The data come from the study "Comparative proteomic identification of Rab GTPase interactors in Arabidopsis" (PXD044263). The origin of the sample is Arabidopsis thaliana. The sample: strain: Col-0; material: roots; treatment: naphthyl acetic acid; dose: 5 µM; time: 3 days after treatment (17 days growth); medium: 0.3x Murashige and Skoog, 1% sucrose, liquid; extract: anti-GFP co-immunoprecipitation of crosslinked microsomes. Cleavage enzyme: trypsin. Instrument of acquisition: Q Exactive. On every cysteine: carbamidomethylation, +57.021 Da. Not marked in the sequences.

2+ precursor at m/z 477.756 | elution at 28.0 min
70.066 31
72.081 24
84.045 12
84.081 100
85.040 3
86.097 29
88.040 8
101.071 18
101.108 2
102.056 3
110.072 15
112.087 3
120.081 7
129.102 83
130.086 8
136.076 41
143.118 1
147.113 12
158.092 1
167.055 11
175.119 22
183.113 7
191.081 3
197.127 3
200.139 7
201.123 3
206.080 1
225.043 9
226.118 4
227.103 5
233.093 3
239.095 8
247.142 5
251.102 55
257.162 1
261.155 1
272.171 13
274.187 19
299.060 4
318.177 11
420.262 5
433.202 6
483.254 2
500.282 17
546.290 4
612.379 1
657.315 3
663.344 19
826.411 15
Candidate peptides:
#1 KYYPEVR - 99%
Modified residues: none | Share of listed intensity explained: 47% | Species: Arabidopsis thaliana | Observed mass: 953.497 Da | Residues the ladder does not order: P4-E5
What each peak is:
70.066 → Imm-P
72.081 → Imm-V
84.045 → Imm-E-H2O
84.081 → Imm-K-NH3
101.108 → a1
102.056 → Imm-E
112.087 → Imm-R-NH3
136.076 → Imm-Y
158.092 → y1-NH3
175.119 → y1
257.162 → y2-NH3
274.187 → y2
483.254 → y4-NH3
500.282 → y4
663.344 → y5
826.411 → y6